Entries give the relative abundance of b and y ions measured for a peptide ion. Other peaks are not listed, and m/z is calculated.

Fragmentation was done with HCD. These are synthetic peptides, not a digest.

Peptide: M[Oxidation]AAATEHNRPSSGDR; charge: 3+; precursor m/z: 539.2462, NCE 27
175.119	7 (y1)
219.080	26 (b2)
290.117	14 (b3)
361.154	3 (b4)
387.696	2 (y7++)
444.718	5 (y8++)
462.202	1 (b5)
499.727	2 (b9++)
513.247	15 (y9++)
577.768	9 (y10++)
618.284	4 (y6)
628.292	37 (y11++)
663.796	77 (b13++)
663.811	77 (y12++)
699.329	100 (y13++)
721.310	4 (b14++)
728.303	1 (b7)
734.848	29 (y14++)

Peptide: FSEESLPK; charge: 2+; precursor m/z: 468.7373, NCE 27
147.113	61 (y1)
235.108	27 (b2)
244.166	74 (y2)
444.282	10 (y4)
573.324	19 (y5)
702.367	71 (y6)
789.399	100 (y7)

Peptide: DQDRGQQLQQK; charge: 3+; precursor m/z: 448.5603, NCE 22
147.113	4 (y1)
244.093	16 (b2)
275.171	3 (y2)
350.654	8 (b6++)
403.230	13 (y3)
414.683	10 (b7++)
471.225	4 (b8++)
493.281	9 (y8++)
516.314	23 (y4)
550.794	100 (y9++)
614.823	5 (y10++)
644.373	13 (y5)
700.301	7 (b6)
828.359	3 (b7)

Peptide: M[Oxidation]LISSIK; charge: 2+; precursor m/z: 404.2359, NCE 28
147.113	74 (y1)
260.197	15 (y2)
261.127	12 (b2)
274.176	2 (y5++)
347.229	9 (y3)
374.211	10 (b3)
434.261	41 (y4)
547.345	100 (y5)
660.429	72 (y6)

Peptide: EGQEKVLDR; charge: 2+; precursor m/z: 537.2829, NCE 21
175.119	69 (y1)
290.146	8 (y2)
315.130	6 (b3)
403.230	25 (y3)
444.173	12 (b4)
444.251	19 (y7++)
472.762	100 (y8++)
502.298	37 (y4)
630.393	24 (y5)
759.436	20 (y6)
784.420	6 (b7)
899.447	60 (b8)

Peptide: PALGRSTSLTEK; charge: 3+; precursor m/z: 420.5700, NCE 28
147.113	14 (y1)
169.097	13 (b2)
248.156	1 (b5++)
276.155	4 (y2)
282.181	1 (b3)
291.672	1 (b6++)
342.195	1 (b7++)
377.203	6 (y3)
385.711	4 (b8++)
442.253	3 (b9++)
489.764	11 (y9++)
492.777	4 (b10++)
495.304	1 (b5)
546.306	55 (y10++)
557.299	2 (b11++)
577.319	2 (y5)
581.825	100 (y11++)
582.336	59 (b6)
678.367	1 (y6)
683.383	1 (b7)
765.399	1 (y7)
770.416	3 (b8)
883.500	3 (b9)
978.521	1 (y9)
984.547	2 (b10)

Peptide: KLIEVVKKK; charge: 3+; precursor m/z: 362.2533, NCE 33
147.113	40 (y1)
242.186	10 (b2)
251.689	12 (y4++)
275.208	85 (y2)
301.223	10 (y5++)
355.270	16 (b3)
403.303	67 (y3)
422.287	20 (y7++)
478.829	9 (y8++)
484.313	17 (b4)
502.371	45 (y4)
583.381	16 (b5)
601.440	54 (y5)
730.482	100 (y6)
843.566	20 (y7)